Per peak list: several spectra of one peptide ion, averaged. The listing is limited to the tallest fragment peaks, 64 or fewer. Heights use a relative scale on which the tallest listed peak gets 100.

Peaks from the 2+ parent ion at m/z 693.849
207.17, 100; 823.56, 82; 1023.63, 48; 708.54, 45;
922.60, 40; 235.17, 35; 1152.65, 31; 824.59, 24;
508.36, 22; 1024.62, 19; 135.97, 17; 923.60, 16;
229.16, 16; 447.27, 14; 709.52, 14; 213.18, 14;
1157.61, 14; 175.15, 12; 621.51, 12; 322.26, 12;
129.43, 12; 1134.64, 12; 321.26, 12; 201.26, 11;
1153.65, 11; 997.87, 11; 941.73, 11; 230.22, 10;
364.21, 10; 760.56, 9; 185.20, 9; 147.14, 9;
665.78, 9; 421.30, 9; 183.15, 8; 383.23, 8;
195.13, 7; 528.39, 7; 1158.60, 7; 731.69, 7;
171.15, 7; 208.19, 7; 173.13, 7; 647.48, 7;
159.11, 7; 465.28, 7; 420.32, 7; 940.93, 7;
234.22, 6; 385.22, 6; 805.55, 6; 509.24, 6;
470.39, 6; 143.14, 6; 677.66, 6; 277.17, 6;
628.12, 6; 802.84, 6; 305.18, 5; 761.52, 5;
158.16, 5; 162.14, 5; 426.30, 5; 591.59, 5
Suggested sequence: SFETVDSLSVFR
Estimated probability: 0.99
Modified residues: none
Monoisotopic mass: 1385.6827 Da
Identified fragments: y1 = 175.15, y2 = 322.26, y3 = 421.30, y4 = 508.36, y5 = 621.51, y6 = 708.54, y7 = 823.56, y8 = 922.60, y9 = 1023.63, y10 = 1152.65, b2 = 235.17, b3 = 364.21, b4 = 465.28, y1-17 = 158.16, y2-17 = 305.18, y7-18 = 805.55, y10-18 = 1134.64, b4-18 = 447.27, a2 = 207.17, y4 13C = 509.24, y6 13C = 709.52, y7 13C = 824.59, y8 13C = 923.60, y9 13C = 1024.62, y10 13C = 1153.65

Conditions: Origin (species): Zea mays. The fragmentation method was HCD. Fragments were measured at unit resolution, so match them within 0.5 m/z.